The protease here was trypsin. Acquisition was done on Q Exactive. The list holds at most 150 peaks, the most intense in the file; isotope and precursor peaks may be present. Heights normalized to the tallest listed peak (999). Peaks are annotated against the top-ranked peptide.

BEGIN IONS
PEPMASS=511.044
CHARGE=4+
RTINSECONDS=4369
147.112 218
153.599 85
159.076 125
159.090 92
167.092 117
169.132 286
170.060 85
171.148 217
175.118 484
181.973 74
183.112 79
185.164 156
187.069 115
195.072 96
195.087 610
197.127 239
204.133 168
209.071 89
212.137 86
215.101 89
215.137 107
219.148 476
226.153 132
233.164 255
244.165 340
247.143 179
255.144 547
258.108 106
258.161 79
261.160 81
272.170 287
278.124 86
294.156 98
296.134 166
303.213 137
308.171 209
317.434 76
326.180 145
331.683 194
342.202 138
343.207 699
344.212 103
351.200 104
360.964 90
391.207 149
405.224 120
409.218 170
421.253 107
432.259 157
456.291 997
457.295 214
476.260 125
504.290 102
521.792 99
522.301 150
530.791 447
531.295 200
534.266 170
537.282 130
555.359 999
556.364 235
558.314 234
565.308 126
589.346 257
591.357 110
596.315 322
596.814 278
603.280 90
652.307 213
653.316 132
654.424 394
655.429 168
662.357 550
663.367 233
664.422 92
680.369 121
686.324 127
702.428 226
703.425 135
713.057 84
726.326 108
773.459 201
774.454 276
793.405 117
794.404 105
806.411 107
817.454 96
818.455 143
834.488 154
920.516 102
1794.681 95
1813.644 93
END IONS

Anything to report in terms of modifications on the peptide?
Modifications to report: none.

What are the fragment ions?
y1 +R 175.118, y2 +P 272.170, y3 +A 343.207, y4 +L 456.291, y5 +V 555.359, y6 +V 654.424, b2 +HG 195.087, b4 +PI 405.224, b5 +A 476.260, b6 +L 589.346, b7 +I 702.428, b8 +D 817.454, b10(2+) +KD 530.791, b11(2+) +M 596.315, y2-17 255.144, y3-17 326.180, y14-18(2+) 774.454, a2 167.092, int. PV-28 169.132, int. PV 197.127, int. LID 342.202, y3 iso1 344.212, y4 iso1 457.295, b10(2+) iso1 531.295, y5 iso1 556.364, b11(2+) iso1 596.814, y6 iso1 655.429, b7 iso1 703.425

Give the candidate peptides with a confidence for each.
HGPIALIDKDMPVVVLAPR
Posterior probability: 0.99

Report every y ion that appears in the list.
y1, y2, y3, y4, y5 and y6.